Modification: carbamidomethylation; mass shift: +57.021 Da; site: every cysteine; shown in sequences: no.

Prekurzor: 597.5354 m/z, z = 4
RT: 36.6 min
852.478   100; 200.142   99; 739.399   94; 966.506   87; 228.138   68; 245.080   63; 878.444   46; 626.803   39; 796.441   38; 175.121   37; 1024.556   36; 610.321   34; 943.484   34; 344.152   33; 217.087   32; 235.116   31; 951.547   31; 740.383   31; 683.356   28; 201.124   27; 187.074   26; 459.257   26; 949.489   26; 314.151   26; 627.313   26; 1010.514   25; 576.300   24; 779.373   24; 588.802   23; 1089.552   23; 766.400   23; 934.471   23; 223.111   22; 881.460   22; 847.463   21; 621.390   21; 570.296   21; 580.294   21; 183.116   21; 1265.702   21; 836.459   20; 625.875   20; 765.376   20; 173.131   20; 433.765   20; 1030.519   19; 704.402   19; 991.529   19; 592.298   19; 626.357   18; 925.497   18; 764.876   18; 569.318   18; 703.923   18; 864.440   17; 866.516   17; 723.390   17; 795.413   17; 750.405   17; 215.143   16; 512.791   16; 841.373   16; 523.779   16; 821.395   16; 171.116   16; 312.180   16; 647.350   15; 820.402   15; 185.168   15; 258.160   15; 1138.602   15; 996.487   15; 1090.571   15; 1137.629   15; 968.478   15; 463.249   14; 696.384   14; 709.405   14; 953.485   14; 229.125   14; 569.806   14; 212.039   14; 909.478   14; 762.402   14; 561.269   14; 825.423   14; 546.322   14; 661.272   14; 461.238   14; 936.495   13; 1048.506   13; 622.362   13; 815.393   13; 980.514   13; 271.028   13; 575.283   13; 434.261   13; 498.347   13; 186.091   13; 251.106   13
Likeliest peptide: GGGCDLTPTYLNQEDAVHFHR
Match confidence: 85%
Lower-ranked matches: something unlisted, 15%
Molecular formula: C102H151N31O34S
Mass error: +15.3 ppm
Bond coverage: 10 of 20
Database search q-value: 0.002
Protein: Oxygen-dependent coproporphyrinogen-III oxidase, mitochondrial (CPOX, P36551)
Observed mass: 2386.112 Da
Residues whose order the peaks leave open: G1-T7, N12-E14, A16-H18
Peak annotations: y(1) (175.121), y(2) (312.180), y(3) (459.257), y(9)-NH3²⁺ (561.269), y(10)²⁺ (626.803), b(7) (661.272), y(11)²⁺ (683.356), y(12)²⁺ (764.876), y(12)²⁺+i (765.376), y(6) (766.400), y(13)²⁺ (815.393), b(9)-H2O (841.373), y(7) (881.460)

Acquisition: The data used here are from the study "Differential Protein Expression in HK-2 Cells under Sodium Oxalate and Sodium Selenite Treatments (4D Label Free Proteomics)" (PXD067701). Sample species: Homo sapiens. Conditions of this sample: strain: HK-2; material: cells. Enzyme used for proteolysis: trypsin. Note that the data were acquired on Q Exactive with HCD fragmentation.